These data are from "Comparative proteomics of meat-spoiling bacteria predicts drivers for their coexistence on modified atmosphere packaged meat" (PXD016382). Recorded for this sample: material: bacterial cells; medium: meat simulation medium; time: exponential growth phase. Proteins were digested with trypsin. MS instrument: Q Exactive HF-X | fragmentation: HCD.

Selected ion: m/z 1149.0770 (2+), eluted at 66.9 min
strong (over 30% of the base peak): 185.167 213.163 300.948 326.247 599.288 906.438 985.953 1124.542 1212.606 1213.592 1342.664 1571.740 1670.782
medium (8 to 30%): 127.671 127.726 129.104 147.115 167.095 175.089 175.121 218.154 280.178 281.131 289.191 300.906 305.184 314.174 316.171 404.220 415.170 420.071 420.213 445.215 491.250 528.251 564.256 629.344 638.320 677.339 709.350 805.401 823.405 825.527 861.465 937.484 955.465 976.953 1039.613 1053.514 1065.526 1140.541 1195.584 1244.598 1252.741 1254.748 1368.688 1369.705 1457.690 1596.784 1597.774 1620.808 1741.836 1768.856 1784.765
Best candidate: M[+15.9949]LAE[-18.0106]LAVNDFAAFTQLC[+57.0215]DAAK, probability 0.85
Modifications: oxidation on M1, dehydration on E4 and carbamidomethylation on C17 | Chemical formula: C101H157N25O32S2 | Theoretical neutral mass: 2296.0868 Da | Precursor error: +22.9 ppm | Share of listed intensity explained: 33% | Backbone bonds with an ion: 16 of 20 | Protein match: Large ribosomal subunit protein bL20 (rplT, A0A1D2LY64) | Protein positions: 94-114 | Precursor neutral mass: 2296.139 Da
Fragment ions: y1-H2O at 129.104; y1 at 147.115; y2 at 218.154; y3 at 289.191; y4 at 404.220; y5 at 564.256; y6 at 677.339; y7 at 805.401; b8-NH3 at 823.405; y8 at 906.438; b9 at 955.465; y9 at 1053.514; y10 at 1124.542; parent-NH3²⁺ at 1140.541; y11 at 1195.584; b12 at 1244.598; y12 at 1342.664; y13 at 1457.690; y14 at 1571.740; b15 at 1620.808; y15 at 1670.782; y16 at 1741.836